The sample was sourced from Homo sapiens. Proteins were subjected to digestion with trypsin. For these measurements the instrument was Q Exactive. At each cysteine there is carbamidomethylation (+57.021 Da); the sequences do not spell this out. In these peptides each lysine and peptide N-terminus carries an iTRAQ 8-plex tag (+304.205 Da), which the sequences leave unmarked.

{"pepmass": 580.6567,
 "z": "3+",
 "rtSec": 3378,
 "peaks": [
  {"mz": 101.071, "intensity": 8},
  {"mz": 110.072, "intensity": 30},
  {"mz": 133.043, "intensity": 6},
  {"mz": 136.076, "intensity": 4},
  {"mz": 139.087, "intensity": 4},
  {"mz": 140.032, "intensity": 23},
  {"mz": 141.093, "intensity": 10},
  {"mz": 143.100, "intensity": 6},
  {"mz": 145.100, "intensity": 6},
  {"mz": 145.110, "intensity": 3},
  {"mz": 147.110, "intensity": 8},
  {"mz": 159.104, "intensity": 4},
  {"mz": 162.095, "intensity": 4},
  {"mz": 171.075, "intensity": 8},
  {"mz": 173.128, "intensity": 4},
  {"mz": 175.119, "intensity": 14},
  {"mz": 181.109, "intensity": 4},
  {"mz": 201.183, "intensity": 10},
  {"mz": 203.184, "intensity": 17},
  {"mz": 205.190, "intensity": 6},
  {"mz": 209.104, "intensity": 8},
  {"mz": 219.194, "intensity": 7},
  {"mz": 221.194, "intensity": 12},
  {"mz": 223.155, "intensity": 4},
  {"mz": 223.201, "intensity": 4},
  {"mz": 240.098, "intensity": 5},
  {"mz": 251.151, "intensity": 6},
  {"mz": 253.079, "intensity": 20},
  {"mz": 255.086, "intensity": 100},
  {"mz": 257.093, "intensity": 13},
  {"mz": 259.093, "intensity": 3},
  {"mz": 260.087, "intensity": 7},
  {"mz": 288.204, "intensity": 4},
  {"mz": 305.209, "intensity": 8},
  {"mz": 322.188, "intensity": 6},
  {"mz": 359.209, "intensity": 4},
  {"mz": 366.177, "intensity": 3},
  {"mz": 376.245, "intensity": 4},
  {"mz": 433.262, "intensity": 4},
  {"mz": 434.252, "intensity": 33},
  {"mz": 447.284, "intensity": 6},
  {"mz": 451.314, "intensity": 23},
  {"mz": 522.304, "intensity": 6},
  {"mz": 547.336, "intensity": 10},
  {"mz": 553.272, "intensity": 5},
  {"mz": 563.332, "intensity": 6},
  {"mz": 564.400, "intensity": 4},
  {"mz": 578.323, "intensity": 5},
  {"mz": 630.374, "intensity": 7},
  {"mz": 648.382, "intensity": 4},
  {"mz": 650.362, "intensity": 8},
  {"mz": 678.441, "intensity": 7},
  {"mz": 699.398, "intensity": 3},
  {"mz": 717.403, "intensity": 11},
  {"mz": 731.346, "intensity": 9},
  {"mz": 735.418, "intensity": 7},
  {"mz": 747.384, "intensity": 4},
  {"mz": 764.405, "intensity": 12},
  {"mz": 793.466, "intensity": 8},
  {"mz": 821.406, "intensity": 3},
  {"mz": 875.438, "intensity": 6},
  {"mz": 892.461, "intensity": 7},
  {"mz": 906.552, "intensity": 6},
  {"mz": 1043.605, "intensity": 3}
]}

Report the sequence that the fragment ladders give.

The precursor's neutral mass is 1738.948 Da, given m/z 580.6567 and charge 3+.

For the y series, read from the C-terminus and start from water plus a proton (19.018):
y1 175.119: +156.101 = R
y2 288.204: +113.085 = L/I
y4 563.332: +275.128 = possibly F + Q
y5 650.362: +87.030 = S
y6 764.405: +114.043 = N
y7 892.461: +128.056 = Q
Subtract the last y ion from the whole peptide (MH+): 847.49 = residues left unassigned

b ladder (N-terminus first), start = proton (1.007):
b1 434.252: +433.245 = E with the terminal +304.21
b2 547.336: +113.084 = L/I
b3 648.382: +101.046 = T
b4 735.418: +87.036 = S

Joining the ladders at b 735.418 and y 892.461: 113.08 = L/I

Partial sequence: ELTSLQNS[275.128 Da]LR. Each L may be isoleucine.

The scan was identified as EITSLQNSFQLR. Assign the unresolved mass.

Gap 275.128 -> FQ (275.127)
The whole peptide comes to 1738.952 Da, against 1738.948 measured.

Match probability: 99%
Fragment assignments: 101.071 [imm. Q], 175.119 [y1], 288.204 [y2], 434.252 [b1], 547.336 [b2], 563.332 [y4], 630.374 [b3-H2O], 648.382 [b3], 650.362 [y5], 717.403 [b4-H2O], 735.418 [b4], 747.384 [y6-NH3], 764.405 [y6], 875.438 [y7-NH3], 892.461 [y7]